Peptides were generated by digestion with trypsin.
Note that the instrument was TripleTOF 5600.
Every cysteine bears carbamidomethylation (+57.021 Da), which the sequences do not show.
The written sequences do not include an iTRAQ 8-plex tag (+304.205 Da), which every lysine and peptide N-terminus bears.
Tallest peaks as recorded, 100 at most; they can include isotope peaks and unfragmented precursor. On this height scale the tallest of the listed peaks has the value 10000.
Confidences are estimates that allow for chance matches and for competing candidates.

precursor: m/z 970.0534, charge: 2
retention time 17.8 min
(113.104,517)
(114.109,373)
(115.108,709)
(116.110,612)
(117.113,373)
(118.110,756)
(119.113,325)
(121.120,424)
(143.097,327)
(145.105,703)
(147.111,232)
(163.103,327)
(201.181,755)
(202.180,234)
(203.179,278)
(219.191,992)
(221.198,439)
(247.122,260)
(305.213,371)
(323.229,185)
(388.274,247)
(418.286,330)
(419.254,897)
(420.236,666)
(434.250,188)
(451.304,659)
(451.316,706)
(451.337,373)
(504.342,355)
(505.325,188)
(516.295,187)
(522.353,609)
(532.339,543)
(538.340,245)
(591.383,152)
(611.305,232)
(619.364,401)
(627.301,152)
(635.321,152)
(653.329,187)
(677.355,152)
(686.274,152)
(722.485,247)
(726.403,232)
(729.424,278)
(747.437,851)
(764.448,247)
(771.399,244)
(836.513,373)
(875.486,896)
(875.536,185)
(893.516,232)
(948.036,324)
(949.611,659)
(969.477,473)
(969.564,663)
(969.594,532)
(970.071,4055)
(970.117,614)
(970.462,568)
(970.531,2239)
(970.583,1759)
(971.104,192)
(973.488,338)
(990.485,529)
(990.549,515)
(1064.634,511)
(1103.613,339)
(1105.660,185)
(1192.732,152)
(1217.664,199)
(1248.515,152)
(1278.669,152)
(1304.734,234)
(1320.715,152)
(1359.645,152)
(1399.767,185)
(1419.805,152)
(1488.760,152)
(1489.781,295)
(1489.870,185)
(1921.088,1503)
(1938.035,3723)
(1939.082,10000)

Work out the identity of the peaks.
- y1, 451.316
- y2, 522.353
- y4, 722.485
- y5, 836.513
- y6, 949.611
- y7, 1064.634
- b1, 419.254
- b2, 532.339
- b3, 619.364
- b4, 747.437
- b5, 875.486
- b7, 1103.613
- b8, 1217.664
- y2-NH3, 505.325
- b4-H2O, 729.424
- b6-NH3, 973.488
- b10-H2O, 1399.767
- a2, 504.342
- a3, 591.383
- tag ion, 305.213
- tag reporter, 113.104
- tag reporter, 114.109
- tag reporter, 115.108
- tag reporter, 116.110
- tag reporter, 117.113
- tag reporter, 118.110
- tag reporter, 119.113
- tag reporter, 121.120

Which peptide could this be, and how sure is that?
1. NLSQQN(deam)LNSLAK - 99%

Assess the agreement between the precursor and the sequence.
Theory gives m/z 970.0571; the error is then -3.8 ppm.

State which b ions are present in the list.
b1, b2, b3, b4, b5, b7 and b8.